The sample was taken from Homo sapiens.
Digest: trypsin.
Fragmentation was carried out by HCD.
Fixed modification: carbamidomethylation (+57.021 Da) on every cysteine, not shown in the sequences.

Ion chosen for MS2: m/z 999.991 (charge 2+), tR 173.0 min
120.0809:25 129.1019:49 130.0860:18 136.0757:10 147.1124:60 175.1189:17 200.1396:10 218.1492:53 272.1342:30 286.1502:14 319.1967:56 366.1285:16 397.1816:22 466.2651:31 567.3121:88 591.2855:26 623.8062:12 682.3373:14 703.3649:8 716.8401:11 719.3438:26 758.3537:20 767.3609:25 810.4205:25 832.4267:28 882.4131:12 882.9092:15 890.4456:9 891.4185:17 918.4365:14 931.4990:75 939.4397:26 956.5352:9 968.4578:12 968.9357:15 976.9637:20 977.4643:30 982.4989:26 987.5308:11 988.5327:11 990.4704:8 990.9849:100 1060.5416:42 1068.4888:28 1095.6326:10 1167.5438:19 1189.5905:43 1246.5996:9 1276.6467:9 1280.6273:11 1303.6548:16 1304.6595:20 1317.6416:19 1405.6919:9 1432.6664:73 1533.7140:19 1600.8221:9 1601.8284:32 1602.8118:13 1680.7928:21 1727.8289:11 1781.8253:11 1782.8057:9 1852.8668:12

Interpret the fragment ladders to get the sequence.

Precursor: m/z 999.991; charge: 2+; neutral mass: 1997.967 Da.

y ions, from the C-terminus, starting at water plus a proton (19.018):
y1 147.1124: +128.0946 = K
y2 218.1492: +71.0368 = A
y3 319.1967: +101.0475 = T
y4 466.2651: +147.0684 = F
y5 567.3121: +101.0470 = T
y6 682.3373: +115.0252 = D
y ion 939.4397: +257.1024 = a gap that fits A + W, or C(+57.02) + P, or E + Q (order open)
y ion 1068.4888: +129.0491 = E
y ion 1167.5438: +99.0550 = V
y ion 1280.6273: +113.0835 = L/I
y ion 1727.8289: +447.2016 = a gap that this step does not resolve
What is left from the last y ion to MH+: 271.15 = a gap that fits D + R (order open)

For the b series, read from the N-terminus and start from a proton (1.007):
b2 272.1342: +271.1269 = a gap that fits D + R (order open)
b ion 591.2855: +319.1513 = a gap that fits R + Y (order open)
b ion 719.3438: +128.0583 = Q
b ion 832.4267: +113.0829 = L/I
b ion 931.4990: +99.0723 = V
b ion 1060.5416: +129.0426 = E
b ion 1189.5905: +129.0489 = E
b ion 1246.5996: +57.0091 = G
b ion 1317.6416: +71.0420 = A
b ion 1432.6664: +115.0248 = D
b ion 1533.7140: +101.0476 = T
b ion 1680.7928: +147.0788 = F
b ion 1781.8253: +101.0325 = T
b ion 1852.8668: +71.0415 = A
Spacing between the final b ion and MH+ minus water: 128.10 = K

From these steps alone: (271.1269 Da)(319.1513 Da)QLVEEGADTFTAK. Leu and Ile weigh the same, so both are written L.

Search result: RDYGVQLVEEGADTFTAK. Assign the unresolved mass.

271.1269 Da is RD, whose residues add up to 271.128.
319.1513 Da is YGV, whose residues add up to 319.153.
Peptide mass: 1997.969 Da (calculated).

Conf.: 99%
Annotated peaks:
120.08 → immonium F
129.10 → y1-H2O
130.09 → y1-NH3
136.08 → immonium Y
147.11 → y1
200.14 → y2-H2O
218.15 → y2
272.13 → b2
319.20 → y3
466.27 → y4
567.31 → y5
591.29 → b5
623.81 → b11^2
682.34 → y6
716.84 → b13^2
719.34 → b6
758.35 → b14-H2O^2
767.36 → b14^2
832.43 → b7
882.41 → b16-H2O^2
882.91 → b16-NH3^2
891.42 → b16^2
931.50 → b8
939.44 → y9
990.98 → precursor-H2O^2
1060.54 → b9
1068.49 → y10
1167.54 → y11
1189.59 → b10
1246.60 → b11
1280.63 → y12
1317.64 → b12
1432.67 → b13
1533.71 → b14
1680.79 → b15
1727.83 → y16
1781.83 → b16
1852.87 → b17